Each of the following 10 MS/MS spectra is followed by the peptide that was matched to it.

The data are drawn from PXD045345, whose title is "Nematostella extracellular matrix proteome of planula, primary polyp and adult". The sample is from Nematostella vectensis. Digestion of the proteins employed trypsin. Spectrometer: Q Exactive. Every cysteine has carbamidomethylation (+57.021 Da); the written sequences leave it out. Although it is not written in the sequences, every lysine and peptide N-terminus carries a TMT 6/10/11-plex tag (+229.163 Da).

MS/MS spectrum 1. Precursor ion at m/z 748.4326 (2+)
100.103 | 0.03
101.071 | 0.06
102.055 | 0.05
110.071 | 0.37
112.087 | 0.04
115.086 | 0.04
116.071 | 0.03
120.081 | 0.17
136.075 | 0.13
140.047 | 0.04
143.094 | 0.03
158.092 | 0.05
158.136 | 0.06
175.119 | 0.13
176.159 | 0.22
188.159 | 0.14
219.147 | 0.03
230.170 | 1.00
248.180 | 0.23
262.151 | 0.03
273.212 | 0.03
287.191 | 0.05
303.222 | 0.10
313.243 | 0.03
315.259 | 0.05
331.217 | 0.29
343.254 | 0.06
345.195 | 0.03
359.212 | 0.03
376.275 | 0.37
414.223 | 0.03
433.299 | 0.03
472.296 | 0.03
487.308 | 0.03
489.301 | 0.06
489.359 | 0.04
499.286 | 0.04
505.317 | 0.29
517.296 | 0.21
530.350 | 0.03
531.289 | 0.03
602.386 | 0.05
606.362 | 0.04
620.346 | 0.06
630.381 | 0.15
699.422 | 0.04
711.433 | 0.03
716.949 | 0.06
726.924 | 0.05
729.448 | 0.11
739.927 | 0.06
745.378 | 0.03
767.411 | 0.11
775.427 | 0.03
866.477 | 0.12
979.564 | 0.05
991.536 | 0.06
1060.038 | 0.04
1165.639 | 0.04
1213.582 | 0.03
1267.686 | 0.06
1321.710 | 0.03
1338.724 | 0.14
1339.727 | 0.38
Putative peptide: TWIVFDEK [very strong]
PTMs: only the fixed ones; Monoisotopic mass: 1494.8488 Da; Neutral mass: 1494.851 Da
Assigned peaks: 102.055 -> E immonium; 120.081 -> F immonium; 230.170 -> cleaved tag; 303.222 -> a1; 331.217 -> b1; 376.275 -> y1; 487.308 -> y2-H2O; 489.301 -> a2; 499.286 -> b2-H2O; 505.317 -> y2; 517.296 -> b2; 602.386 -> a3; 620.346 -> y3; 630.381 -> b3; 711.433 -> b4-H2O; 729.448 -> b4; 767.411 -> y4; 866.477 -> y5; 979.564 -> y6; 991.536 -> b6; 1165.639 -> y7

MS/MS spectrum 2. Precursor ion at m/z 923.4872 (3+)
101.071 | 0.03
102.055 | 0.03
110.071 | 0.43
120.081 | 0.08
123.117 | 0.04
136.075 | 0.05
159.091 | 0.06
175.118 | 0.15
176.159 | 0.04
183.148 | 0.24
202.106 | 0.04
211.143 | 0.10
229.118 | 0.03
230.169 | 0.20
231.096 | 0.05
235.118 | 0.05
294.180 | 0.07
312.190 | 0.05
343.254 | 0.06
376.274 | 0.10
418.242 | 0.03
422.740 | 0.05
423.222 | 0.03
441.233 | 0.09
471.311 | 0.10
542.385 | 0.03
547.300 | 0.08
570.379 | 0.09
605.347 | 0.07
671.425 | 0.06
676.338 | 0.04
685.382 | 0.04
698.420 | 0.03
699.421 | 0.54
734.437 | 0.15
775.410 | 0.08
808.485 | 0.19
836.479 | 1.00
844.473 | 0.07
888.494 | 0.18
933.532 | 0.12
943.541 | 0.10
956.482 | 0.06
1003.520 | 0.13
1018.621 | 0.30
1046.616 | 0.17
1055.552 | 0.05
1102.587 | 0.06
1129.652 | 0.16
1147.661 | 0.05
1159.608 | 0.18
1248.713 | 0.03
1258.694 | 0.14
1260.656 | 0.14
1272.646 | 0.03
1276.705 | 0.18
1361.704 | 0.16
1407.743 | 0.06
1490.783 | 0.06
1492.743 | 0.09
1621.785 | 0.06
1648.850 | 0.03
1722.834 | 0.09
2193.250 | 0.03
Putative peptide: LQVEHPITEMTTGVDIVEQMIR [very strong]
PTMs: only the fixed ones; Monoisotopic mass: 2767.4451 Da; Taxon: Nematostella vectensis; Neutral mass: 2767.440 Da
Assigned peaks: 101.071 -> Q immonium; 102.055 -> E immonium; 110.071 -> H immonium; 175.118 -> y1; 183.148 -> int PI-CO; 211.143 -> int PI; 229.118 -> int VE; 230.169 -> cleaved tag; 231.096 -> int TE; 235.118 -> int HP; 294.180 -> int PIT-H2O; 312.190 -> int PIT; 343.254 -> b1; 441.233 -> int PITE; 471.311 -> b2; 542.385 -> a3; 547.300 -> y4; 570.379 -> b3; 671.425 -> a4; 676.338 -> y5; 699.421 -> b4; 775.410 -> y6; 808.485 -> a5; 836.479 -> b5; 888.494 -> y7; 933.532 -> b6; 1003.520 -> y8; 1018.621 -> a7; 1046.616 -> b7; 1102.587 -> y9; 1129.652 -> b8-H2O; 1147.661 -> b8; 1159.608 -> y10; 1248.713 -> a9; 1258.694 -> b9-H2O; 1260.656 -> y11; 1276.705 -> b9; 1361.704 -> y12; 1407.743 -> b10; 1490.783 -> b11-H2O; 1492.743 -> y13; 1621.785 -> y14; 1648.850 -> b13-H2O; 1722.834 -> y15

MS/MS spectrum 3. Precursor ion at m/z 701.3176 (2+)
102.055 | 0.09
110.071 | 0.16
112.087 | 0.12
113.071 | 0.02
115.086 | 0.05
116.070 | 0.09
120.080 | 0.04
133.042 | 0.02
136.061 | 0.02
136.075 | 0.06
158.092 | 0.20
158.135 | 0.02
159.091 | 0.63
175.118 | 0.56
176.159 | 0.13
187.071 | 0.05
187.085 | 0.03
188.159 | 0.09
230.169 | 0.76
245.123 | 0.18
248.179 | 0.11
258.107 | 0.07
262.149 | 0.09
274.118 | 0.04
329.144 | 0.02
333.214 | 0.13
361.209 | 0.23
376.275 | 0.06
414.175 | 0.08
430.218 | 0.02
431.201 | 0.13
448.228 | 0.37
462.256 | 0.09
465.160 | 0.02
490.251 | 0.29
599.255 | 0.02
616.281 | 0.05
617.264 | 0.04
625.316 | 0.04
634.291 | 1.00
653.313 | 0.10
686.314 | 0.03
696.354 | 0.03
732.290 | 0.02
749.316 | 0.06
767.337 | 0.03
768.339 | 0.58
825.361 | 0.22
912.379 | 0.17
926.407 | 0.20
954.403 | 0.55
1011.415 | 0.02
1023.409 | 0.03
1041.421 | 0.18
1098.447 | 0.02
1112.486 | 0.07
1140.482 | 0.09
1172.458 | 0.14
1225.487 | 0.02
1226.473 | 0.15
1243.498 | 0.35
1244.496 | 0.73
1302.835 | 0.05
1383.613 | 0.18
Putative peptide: MEYDGEWSR [very strong]
PTMs: only the fixed ones; Monoisotopic mass: 1400.6234 Da; Taxon: Nematostella vectensis; Neutral mass: 1400.621 Da
Assigned peaks: 102.055 -> E immonium; 112.087 -> R-NH3 immonium; 136.075 -> Y immonium; 158.092 -> y1-NH3; 159.091 -> W immonium; 175.118 -> y1; 187.071 -> int GE; 230.169 -> cleaved tag; 245.123 -> y2-NH3; 262.149 -> y2; 274.118 -> int WS; 333.214 -> a1; 361.209 -> b1; 430.218 -> y3-H2O; 431.201 -> y3-NH3; 448.228 -> y3; 462.256 -> a2; 465.160 -> int EYDG; 490.251 -> b2; 616.281 -> y5-H2O; 617.264 -> y5-NH3; 625.316 -> a3; 634.291 -> y5; 653.313 -> b3; 732.290 -> y6-NH3; 749.316 -> y6; 768.339 -> b4; 825.361 -> b5; 912.379 -> y7; 926.407 -> a6; 954.403 -> b6; 1023.409 -> y8-H2O; 1041.421 -> y8; 1112.486 -> a7; 1140.482 -> b7

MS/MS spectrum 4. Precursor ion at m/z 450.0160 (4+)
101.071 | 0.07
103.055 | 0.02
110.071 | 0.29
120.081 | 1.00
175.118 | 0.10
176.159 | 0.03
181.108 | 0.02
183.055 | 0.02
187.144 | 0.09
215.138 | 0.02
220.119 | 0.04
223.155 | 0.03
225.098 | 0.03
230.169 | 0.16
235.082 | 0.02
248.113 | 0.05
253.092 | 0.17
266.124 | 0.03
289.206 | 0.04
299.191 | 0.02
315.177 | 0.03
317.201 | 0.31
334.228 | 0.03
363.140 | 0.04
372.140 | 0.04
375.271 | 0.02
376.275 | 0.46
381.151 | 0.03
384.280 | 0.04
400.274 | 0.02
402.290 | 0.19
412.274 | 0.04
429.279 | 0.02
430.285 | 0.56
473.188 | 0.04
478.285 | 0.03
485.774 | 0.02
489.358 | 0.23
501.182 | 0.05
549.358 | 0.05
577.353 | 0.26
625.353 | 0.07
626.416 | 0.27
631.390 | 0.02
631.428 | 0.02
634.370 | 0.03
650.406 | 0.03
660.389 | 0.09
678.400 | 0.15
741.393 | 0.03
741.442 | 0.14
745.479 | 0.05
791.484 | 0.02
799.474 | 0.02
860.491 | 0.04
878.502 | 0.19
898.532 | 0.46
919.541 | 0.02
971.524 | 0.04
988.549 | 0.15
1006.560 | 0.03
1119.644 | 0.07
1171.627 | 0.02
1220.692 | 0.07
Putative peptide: SIFTIQHDHIK [very strong]
PTMs: only the fixed ones; Monoisotopic mass: 1796.0350 Da; Taxon: Nematostella vectensis; Neutral mass: 1796.035 Da
Assigned peaks: 101.071 -> Q immonium; 110.071 -> H immonium; 120.081 -> F immonium; 187.144 -> int TI-CO; 215.138 -> int TI; 225.098 -> int HD-CO; 230.169 -> cleaved tag; 253.092 -> int HD; 266.124 -> int QH; 289.206 -> a1; 317.201 -> b1; 376.275 -> y1; 381.151 -> int QHD; 402.290 -> a2; 412.274 -> b2-H2O; 430.285 -> b2; 489.358 -> y2; 549.358 -> a3; 577.353 -> b3; 626.416 -> y3; 650.406 -> a4; 660.389 -> b4-H2O; 678.400 -> b4; 741.442 -> y4; 791.484 -> b5; 860.491 -> y5-H2O; 878.502 -> y5; 919.541 -> b6; 988.549 -> y6-H2O; 1006.560 -> y6; 1119.644 -> y7; 1171.627 -> b8; 1220.692 -> y8

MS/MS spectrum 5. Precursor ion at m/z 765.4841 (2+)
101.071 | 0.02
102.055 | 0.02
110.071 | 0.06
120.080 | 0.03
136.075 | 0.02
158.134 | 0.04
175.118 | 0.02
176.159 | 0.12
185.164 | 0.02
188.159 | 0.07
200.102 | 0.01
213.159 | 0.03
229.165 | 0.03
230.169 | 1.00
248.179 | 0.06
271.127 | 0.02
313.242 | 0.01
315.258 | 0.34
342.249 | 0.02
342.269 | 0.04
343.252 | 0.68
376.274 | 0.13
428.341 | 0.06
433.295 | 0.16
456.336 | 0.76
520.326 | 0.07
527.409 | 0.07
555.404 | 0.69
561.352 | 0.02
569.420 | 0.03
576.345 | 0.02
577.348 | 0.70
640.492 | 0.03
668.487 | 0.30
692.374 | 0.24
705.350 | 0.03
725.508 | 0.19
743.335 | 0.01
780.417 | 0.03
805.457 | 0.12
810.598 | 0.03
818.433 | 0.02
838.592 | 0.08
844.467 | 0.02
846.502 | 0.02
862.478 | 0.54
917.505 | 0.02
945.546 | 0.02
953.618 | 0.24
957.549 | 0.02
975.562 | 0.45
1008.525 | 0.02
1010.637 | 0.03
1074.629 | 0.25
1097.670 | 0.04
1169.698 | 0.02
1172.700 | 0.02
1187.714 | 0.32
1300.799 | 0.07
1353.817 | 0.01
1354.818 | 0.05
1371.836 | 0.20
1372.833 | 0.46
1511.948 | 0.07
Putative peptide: ILVLGLDGSGK [very strong]
PTMs: only the fixed ones; Monoisotopic mass: 1528.9594 Da; Taxon: Nematostella vectensis; Neutral mass: 1528.954 Da
Assigned peaks: 185.164 -> int LV-CO; 213.159 -> int LV; 230.169 -> cleaved tag; 315.258 -> a1; 343.252 -> b1; 376.274 -> y1; 428.341 -> a2; 433.295 -> y2; 456.336 -> b2; 520.326 -> y3; 527.409 -> a3; 555.404 -> b3; 577.348 -> y4; 640.492 -> a4; 668.487 -> b4; 692.374 -> y5; 725.508 -> b5; 805.457 -> y6; 810.598 -> a6; 838.592 -> b6; 844.467 -> y7-H2O; 862.478 -> y7; 953.618 -> b7; 957.549 -> y8-H2O; 975.562 -> y8; 1010.637 -> b8; 1074.629 -> y9; 1097.670 -> b9; 1169.698 -> y10-H2O; 1187.714 -> y10

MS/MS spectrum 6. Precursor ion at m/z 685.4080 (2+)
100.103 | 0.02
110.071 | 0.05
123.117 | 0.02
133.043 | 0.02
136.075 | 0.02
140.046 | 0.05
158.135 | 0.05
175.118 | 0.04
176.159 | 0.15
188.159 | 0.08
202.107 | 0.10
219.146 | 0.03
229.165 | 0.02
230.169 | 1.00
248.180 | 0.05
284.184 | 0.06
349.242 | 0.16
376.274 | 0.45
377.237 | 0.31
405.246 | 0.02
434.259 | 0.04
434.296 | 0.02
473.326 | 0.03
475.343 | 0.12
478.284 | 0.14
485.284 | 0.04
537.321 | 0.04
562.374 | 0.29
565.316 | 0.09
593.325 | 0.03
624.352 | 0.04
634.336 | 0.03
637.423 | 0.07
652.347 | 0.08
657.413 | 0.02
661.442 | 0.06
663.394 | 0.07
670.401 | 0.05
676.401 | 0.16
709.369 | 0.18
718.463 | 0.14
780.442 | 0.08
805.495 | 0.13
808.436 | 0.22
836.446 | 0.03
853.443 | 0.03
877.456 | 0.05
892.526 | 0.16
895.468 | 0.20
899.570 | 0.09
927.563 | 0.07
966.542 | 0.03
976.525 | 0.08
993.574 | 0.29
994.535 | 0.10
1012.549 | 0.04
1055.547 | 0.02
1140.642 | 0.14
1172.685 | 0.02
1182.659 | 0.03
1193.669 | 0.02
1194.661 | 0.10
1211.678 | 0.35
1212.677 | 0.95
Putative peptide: FTSSGVSVK [very strong]
PTMs: only the fixed ones; Monoisotopic mass: 1368.8019 Da; Taxon: Nematostella vectensis; Neutral mass: 1368.801 Da
Assigned peaks: 230.169 -> cleaved tag; 349.242 -> a1; 376.274 -> y1; 377.237 -> b1; 475.343 -> y2; 478.284 -> b2; 537.321 -> a3; 562.374 -> y3; 565.316 -> b3; 624.352 -> a4; 634.336 -> b4-H2O; 652.347 -> b4; 661.442 -> y4; 676.401 -> p-H2O++; 709.369 -> b5; 718.463 -> y5; 780.442 -> a6; 805.495 -> y6; 808.436 -> b6; 877.456 -> b7-H2O; 892.526 -> y7; 895.468 -> b7; 966.542 -> a8; 976.525 -> b8-H2O; 993.574 -> y8; 994.535 -> b8

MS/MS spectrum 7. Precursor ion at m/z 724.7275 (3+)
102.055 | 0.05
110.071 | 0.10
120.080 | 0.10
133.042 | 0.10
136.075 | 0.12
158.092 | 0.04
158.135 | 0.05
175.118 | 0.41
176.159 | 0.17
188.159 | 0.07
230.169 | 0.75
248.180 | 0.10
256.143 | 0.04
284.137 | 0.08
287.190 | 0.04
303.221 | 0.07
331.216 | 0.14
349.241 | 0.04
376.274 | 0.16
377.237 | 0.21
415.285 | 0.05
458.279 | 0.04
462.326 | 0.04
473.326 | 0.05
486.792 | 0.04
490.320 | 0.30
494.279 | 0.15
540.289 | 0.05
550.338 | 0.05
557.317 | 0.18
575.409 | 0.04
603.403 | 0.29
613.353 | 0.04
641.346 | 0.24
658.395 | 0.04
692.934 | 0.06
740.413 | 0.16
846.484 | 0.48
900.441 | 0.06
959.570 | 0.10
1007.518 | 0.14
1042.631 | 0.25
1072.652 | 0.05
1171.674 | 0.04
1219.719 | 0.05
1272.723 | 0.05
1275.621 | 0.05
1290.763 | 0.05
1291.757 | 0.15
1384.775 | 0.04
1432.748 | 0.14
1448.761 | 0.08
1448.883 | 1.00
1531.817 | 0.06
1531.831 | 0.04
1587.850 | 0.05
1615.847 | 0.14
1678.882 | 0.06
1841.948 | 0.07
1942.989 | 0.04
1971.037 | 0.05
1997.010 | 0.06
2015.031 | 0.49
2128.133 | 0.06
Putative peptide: TYFVCTEAGKPWVR [very strong]
PTMs: only the fixed ones; Monoisotopic mass: 2171.1603 Da; Taxon: Nematostella vectensis; Neutral mass: 2171.161 Da
Assigned peaks: 102.055 -> E immonium; 120.080 -> F immonium; 133.042 -> C(cam) immonium; 136.075 -> Y immonium; 158.092 -> y1-NH3; 175.118 -> y1; 230.169 -> cleaved tag; 303.221 -> a1; 331.216 -> b1; 494.279 -> b2; 540.289 -> y4-NH3; 557.317 -> y4; 613.353 -> a3; 641.346 -> b3; 740.413 -> b4; 900.441 -> b5; 1042.631 -> y7; 1171.674 -> y8; 1272.723 -> y9; 1432.748 -> y10; 1531.817 -> y11; 1587.850 -> a10; 1615.847 -> b10; 1678.882 -> y12; 1841.948 -> y13

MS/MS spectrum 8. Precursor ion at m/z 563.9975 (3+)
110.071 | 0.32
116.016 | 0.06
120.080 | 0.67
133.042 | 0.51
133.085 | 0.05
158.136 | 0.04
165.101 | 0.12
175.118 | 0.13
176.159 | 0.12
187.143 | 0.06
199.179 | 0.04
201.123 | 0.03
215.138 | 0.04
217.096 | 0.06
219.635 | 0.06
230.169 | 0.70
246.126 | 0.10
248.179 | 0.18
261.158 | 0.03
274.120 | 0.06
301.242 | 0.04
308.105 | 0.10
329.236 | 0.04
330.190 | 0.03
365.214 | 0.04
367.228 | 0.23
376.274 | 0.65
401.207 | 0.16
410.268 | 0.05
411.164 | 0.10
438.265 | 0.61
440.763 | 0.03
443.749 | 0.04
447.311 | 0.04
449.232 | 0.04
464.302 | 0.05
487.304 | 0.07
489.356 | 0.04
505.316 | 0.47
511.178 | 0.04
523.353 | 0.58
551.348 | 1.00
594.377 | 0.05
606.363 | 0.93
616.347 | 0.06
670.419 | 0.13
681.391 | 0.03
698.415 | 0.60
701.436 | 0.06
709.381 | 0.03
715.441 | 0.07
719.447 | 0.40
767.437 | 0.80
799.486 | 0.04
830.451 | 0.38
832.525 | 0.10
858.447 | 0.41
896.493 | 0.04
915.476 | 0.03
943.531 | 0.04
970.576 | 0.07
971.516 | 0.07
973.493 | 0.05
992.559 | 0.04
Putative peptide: HAIFCLLTEK [very strong]
PTMs: only the fixed ones; Monoisotopic mass: 1688.9689 Da; Taxon: Nematostella vectensis; Neutral mass: 1688.971 Da
Assigned peaks: 110.071 -> H immonium; 120.080 -> F immonium; 133.042 -> C(cam) immonium; 187.143 -> int LT-CO; 215.138 -> int LT; 219.635 -> b2++; 230.169 -> cleaved tag; 246.126 -> int CL-CO; 261.158 -> int IF; 274.120 -> int CL; 308.105 -> int FC; 367.228 -> b1; 376.274 -> y1; 410.268 -> a2; 438.265 -> b2; 487.304 -> y2-H2O; 505.316 -> y2; 523.353 -> a3; 551.348 -> b3; 606.363 -> y3; 670.419 -> a4; 698.415 -> b4; 701.436 -> y4-H2O; 719.447 -> y4; 830.451 -> a5; 832.525 -> y5; 858.447 -> b5; 992.559 -> y6

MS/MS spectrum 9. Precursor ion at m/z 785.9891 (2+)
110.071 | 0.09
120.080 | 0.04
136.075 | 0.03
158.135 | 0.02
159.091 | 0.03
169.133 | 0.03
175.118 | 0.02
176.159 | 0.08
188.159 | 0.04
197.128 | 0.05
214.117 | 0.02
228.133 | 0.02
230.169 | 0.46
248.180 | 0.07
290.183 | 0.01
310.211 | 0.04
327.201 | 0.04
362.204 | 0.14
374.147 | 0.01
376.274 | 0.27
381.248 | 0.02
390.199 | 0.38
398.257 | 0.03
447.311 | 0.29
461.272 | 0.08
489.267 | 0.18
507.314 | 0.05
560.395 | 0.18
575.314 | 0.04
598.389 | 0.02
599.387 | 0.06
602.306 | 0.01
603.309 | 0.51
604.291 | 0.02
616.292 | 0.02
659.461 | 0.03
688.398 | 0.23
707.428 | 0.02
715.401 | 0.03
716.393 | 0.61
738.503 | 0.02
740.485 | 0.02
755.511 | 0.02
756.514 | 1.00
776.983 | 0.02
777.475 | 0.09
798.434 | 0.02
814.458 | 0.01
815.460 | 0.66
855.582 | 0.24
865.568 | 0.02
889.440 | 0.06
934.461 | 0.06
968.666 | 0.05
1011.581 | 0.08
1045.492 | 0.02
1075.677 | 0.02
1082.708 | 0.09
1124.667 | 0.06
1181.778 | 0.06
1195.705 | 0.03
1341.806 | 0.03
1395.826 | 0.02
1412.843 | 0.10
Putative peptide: CVNIVPVIAK [very strong]
PTMs: only the fixed ones; Monoisotopic mass: 1569.9682 Da; Neutral mass: 1569.964 Da
Assigned peaks: 169.133 -> int VP-CO; 197.128 -> int VP; 214.117 -> int VN; 228.133 -> int NI; 230.169 -> cleaved tag; 310.211 -> int IVP; 327.201 -> int VNI; 362.204 -> a1; 376.274 -> y1; 381.248 -> int PVIA; 390.199 -> b1; 447.311 -> y2; 461.272 -> a2; 489.267 -> b2; 560.395 -> y3; 575.314 -> a3; 603.309 -> b3; 659.461 -> y4; 688.398 -> a4; 716.393 -> b4; 756.514 -> y5; 776.983 -> p-H2O++; 777.475 -> p-NH3++; 798.434 -> b5-NH3; 815.460 -> b5; 855.582 -> y6; 968.666 -> y7; 1011.581 -> b7; 1082.708 -> y8; 1124.667 -> b8; 1181.778 -> y9; 1195.705 -> b9

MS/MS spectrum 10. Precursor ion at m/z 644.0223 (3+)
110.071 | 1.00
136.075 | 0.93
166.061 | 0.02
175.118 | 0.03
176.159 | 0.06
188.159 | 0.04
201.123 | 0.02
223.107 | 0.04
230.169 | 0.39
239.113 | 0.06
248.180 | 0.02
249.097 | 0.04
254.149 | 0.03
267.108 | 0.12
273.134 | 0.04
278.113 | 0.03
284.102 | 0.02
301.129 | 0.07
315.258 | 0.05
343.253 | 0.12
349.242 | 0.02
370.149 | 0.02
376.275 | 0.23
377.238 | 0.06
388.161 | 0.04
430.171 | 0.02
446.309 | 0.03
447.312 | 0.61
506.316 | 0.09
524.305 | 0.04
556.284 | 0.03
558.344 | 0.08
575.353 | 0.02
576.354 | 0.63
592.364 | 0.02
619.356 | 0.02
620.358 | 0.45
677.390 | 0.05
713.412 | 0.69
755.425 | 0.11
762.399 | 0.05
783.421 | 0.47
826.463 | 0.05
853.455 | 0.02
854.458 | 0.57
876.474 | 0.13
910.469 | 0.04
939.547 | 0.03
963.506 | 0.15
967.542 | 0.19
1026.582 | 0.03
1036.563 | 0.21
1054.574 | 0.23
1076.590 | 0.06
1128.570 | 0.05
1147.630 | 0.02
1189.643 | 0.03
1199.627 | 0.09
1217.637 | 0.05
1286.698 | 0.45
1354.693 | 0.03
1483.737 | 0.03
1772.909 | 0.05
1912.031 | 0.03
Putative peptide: LYNYALSYHEAK [very strong]
PTMs: only the fixed ones; Monoisotopic mass: 1929.0402 Da; Taxon: Nematostella vectensis; Neutral mass: 1929.045 Da
Assigned peaks: 110.071 -> H immonium; 136.075 -> Y immonium; 201.123 -> int LS; 230.169 -> cleaved tag; 239.113 -> int HE-CO; 249.097 -> int HE-H2O; 267.108 -> int HE; 273.134 -> int YH-CO; 278.113 -> int YN; 301.129 -> int YH; 315.258 -> a1; 343.253 -> b1; 370.149 -> int SYH-H2O; 376.275 -> y1; 388.161 -> int SYH; 430.171 -> int YHE; 447.312 -> y2; 506.316 -> b2; 558.344 -> y3-H2O; 576.354 -> y3; 592.364 -> a3; 620.358 -> b3; 713.412 -> y4; 755.425 -> a4; 783.421 -> b4; 826.463 -> a5; 854.458 -> b5; 876.474 -> y5; 939.547 -> a6; 963.506 -> y6; 967.542 -> b6; 1026.582 -> a7; 1036.563 -> b7-H2O; 1054.574 -> b7; 1076.590 -> y7; 1147.630 -> y8; 1189.643 -> a8; 1199.627 -> b8-H2O; 1217.637 -> b8; 1354.693 -> b9; 1483.737 -> b10